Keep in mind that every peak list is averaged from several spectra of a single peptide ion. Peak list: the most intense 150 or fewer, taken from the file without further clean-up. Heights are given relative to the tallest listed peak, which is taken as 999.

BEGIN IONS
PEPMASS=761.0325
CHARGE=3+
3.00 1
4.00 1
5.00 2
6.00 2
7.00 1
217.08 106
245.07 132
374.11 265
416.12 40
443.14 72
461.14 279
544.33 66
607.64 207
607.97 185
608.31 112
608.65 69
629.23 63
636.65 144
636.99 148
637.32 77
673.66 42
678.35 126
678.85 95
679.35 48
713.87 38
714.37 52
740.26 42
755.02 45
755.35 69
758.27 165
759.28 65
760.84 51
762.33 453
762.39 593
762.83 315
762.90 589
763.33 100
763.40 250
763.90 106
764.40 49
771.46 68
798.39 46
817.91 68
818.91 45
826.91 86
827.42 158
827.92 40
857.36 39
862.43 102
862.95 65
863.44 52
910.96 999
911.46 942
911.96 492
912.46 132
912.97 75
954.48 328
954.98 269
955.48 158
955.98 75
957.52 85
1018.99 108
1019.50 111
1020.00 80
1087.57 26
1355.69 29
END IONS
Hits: {"DEESPAEPAPTAEGEGAVATKPK": "secure, 99%"}
Molecular formula: C96H153N25O39; Calculated mass: 2280.0758 Da; Backbone bonds with an ion: 11 of 22
Labelled peaks:
- 544.33: y5
- 771.46: y8
- 957.52: y10
- 1355.69: y14
- 678.35: y14++
- 713.87: y15++
- 826.91: y17++
- 862.43: y18++
- 910.96: y19++
- 954.48: y20++
- 636.65: y20+++
- 1018.99: y21++
- 245.07: b2
- 374.11: b3
- 461.14: b4
- 629.23: b6
- 758.27: b7
- 817.91: y17-H2O++
- 443.14: b4-H2O
- 740.26: b7-H2O
- 217.08: a2
- 755.02: precursor-H2O+++
- 755.35: precursor-NH3+++
- 636.99: y20+++ iso1
- 637.32: y20+++ iso2
- 678.85: y14++ iso1
- 679.35: y14++ iso2
- 714.37: y15++ iso1
- 759.28: b7 iso1
- 827.42: y17++ iso1
- 827.92: y17++ iso2
- 862.95: y18++ iso1
- 863.44: y18++ iso2
- 911.46: y19++ iso1
- 911.96: y19++ iso2
- 912.46: y19++ iso3
- 954.98: y20++ iso1
- 955.48: y20++ iso2
- 955.98: y20++ iso3
- 1019.50: y21++ iso1
- 1020.00: y21++ iso2

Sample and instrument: Origin (species): Zea mays. Acquired with CID fragmentation.